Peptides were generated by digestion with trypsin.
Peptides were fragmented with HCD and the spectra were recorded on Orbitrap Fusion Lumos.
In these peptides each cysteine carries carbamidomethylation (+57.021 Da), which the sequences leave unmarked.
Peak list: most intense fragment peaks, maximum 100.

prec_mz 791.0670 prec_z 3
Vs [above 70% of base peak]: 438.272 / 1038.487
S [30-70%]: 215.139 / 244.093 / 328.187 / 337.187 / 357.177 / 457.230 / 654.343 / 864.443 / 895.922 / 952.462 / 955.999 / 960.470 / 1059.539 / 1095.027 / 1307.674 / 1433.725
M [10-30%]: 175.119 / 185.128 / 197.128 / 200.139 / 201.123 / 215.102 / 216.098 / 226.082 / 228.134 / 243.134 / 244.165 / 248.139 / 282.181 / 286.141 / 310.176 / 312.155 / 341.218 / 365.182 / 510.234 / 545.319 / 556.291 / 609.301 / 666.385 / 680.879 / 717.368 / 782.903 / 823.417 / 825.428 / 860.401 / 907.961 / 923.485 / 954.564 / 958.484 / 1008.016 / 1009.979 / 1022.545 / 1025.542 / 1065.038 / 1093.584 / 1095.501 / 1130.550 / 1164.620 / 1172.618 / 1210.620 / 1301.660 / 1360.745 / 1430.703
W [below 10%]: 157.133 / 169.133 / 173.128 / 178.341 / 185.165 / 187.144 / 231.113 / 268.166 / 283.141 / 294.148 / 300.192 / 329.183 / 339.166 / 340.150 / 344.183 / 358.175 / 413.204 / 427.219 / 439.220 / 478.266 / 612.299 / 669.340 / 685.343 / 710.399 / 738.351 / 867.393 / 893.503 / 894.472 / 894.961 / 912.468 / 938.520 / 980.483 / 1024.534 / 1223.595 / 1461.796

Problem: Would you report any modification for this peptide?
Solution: No.

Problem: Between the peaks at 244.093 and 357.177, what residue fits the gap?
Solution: A difference of 113.084 is observed; it matches leucine or isoleucine (L/I), residue mass 113.084.

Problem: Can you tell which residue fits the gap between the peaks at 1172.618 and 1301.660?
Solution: Gap 129.042: glutamate (E), residue mass 129.043.

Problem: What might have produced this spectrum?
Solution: NELVTSPSLEEIVHYDLWAR
How sure: 99%

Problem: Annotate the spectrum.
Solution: 175.119 y1 | 216.098 a2 | 226.082 b2-H2O | 244.093 b2 | 286.141 TSP internal | 329.183 a3 | 339.166 b3-H2O | 340.150 b3-NH3 | 357.177 b3 | 427.219 PSLE internal | 439.220 b4-NH3 | 545.319 y4 | 823.417 y6 | 864.443 y14²⁺ | 907.961 y15²⁺ | 923.485 b9-H2O | 958.484 y16²⁺ | 960.470 y7 | 1008.016 y17²⁺ | 1059.539 y8 | 1172.618 y9 | 1301.660 y10 | 1430.703 y11

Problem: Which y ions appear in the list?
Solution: y1, y4, y6, y7, y8, y9, y10, y11, y14, y15, y16 and y17.